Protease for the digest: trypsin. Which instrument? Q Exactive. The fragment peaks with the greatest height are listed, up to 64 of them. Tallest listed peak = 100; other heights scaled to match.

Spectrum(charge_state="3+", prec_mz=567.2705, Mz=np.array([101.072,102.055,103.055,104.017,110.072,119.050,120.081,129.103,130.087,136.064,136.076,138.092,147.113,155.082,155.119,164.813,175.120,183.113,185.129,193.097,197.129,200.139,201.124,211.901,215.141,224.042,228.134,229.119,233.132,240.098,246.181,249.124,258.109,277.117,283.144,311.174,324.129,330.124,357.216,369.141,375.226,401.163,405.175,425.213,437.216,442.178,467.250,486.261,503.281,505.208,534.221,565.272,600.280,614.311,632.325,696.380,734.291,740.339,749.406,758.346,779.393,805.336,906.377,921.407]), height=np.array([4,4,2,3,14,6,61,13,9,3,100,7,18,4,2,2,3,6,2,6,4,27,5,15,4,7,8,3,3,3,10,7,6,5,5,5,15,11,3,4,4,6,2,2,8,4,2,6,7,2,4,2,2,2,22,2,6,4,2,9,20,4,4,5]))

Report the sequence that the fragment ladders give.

The neutral mass of the precursor (m/z 567.2705, 3+) is 1698.790 Da.

The y series is read from the C-terminus and starts from water plus a proton (19.018):
y1 147.113: +128.095 = K
y2 246.181: +99.068 = V
y3 375.226: +129.045 = E
y4 503.281: +128.055 = Q
y5 632.325: +129.044 = E
y6 779.393: +147.068 = F
Whole peptide (MH+) minus the last y ion: 920.40 = a stretch that the mass alone does not identify

Series: b; read from: N-terminus; start: a proton (1.007):
b? 324.129: +323.122 = a gap that could be H + W
b? 437.216: +113.087 = L/I
b? 600.280: +163.064 = Y
b? 758.346: +158.066 = a gap that could be A + S, or G + T
b? 921.407: +163.061 = Y

Partial sequence: (323.122 Da)LY(158.066 Da)YFEQEVK. L stands for leucine or isoleucine, which have the same mass.

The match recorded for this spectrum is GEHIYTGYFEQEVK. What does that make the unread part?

GEH weighs 323.123, for the gap of 323.122.
TG weighs 158.069, for the gap of 158.066.
The peptide's calculated mass is 1698.789 Da.

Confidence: very high
Peaks accounted for: 101.072 immonium Q; 102.055 immonium E; 110.072 immonium H; 120.081 immonium F; 129.103 y1-H2O; 130.087 y1-NH3; 136.076 immonium Y; 147.113 y1; 201.124 int(EV-CO); 229.119 int(EV); 240.098 int(EQ-H2O); 246.181 y2; 249.124 int(FE-CO); 258.109 int(EQ); 277.117 int(FE); 324.129 b3; 357.216 y3-H2O; 375.226 y3; 405.175 int(FEQ); 437.216 b4; 486.261 y4-NH3; 503.281 y4; 534.221 int(FEQE); 600.280 b5; 614.311 y5-H2O; 632.325 y5; 740.339 b7-H2O; 758.346 b7; 779.393 y6; 921.407 b8